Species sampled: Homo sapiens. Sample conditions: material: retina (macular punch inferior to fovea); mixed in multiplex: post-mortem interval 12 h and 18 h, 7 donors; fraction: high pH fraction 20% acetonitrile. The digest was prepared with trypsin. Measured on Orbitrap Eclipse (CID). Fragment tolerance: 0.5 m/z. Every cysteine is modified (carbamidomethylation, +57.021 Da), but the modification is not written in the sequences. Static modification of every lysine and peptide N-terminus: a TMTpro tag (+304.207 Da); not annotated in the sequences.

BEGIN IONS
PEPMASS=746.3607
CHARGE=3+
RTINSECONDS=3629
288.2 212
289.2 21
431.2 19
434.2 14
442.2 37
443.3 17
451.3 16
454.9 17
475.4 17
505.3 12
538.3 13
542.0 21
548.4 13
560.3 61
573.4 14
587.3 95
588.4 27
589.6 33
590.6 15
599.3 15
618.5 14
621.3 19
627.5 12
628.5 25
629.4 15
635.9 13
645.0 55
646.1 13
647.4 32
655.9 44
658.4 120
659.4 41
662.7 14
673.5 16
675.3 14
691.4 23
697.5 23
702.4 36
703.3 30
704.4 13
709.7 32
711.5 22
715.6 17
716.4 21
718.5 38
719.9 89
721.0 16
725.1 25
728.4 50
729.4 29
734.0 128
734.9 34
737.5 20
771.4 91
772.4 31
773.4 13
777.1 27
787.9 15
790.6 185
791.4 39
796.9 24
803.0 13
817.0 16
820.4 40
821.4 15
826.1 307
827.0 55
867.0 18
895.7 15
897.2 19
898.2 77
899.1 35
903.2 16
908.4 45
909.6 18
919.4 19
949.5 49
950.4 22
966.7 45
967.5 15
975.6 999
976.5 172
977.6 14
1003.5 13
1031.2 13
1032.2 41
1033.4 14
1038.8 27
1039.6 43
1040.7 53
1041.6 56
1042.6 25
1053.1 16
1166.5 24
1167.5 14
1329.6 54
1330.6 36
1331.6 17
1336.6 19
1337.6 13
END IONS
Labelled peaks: y2+ +LR 288.2, y5+ +PSD 587.3, y6+ +A 658.4, y7+ +L 771.4, y8+ +H 908.4, y11++ +CGY 645.0, b3+ +EAW 691.4, b4+ +E 820.4, b5+ +E 949.5, b7+ +CG 1166.5, b8+ +Y 1329.6, b9++ +H 734.0, b10++ +L 790.6, b11++ +A 826.1, b14++ +PSD 975.6, y5+ isotope 588.4, y6+ isotope 659.4, y7+ isotope 772.4, b4+ isotope 821.4, y8+ isotope 909.6, b5+ isotope 950.4, b7+ isotope 1167.5, b8+ isotope 1330.6
Candidate: EAWEECGYHLAPSDLR (high)
Chemical formula: C92[13C]7H146N24[15N]2O31S
Mass error: +2.6 ppm
Intensity explained: 56%
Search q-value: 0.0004
From protein: Uridine diphosphate glucose pyrophosphatase NUDT14 (NUDT14, O95848)
Residues: 122-137
Observed mass: 2236.060 Da